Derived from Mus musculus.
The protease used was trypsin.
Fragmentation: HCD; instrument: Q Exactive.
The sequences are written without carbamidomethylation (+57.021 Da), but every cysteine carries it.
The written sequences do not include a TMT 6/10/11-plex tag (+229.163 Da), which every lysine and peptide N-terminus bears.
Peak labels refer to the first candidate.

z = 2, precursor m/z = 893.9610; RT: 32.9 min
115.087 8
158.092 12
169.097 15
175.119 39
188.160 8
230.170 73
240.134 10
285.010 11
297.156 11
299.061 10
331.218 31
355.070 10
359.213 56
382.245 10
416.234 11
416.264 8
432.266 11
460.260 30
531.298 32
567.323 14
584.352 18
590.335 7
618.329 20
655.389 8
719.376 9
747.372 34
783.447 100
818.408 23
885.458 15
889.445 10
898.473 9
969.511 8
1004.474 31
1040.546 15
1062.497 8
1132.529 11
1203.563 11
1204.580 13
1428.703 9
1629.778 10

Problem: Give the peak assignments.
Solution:
ion	m/z
y1-17	158.092
internal AP	169.097
y1	175.119
intact tag	230.170
internal AAP	240.134
internal GAAP	297.156
a1	331.218
b1	359.213
y4	416.264
a2	432.266
b2	460.260
b3	531.298
y6-17	567.323
y6	584.352
a4	590.335
b4	618.329
y7	655.389
a5	719.376
b5	747.372
y9	783.447
b6	818.408
b7	889.445
y10	898.473
y11	969.511
b8	1004.474
y12	1040.546
b10	1132.529
b11	1203.563
y16	1428.703

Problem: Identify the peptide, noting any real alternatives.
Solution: ETASEAADGAAPAAGLR 99%

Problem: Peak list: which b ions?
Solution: b1, b2, b3, b4, b5, b6, b7, b8, b10 and b11.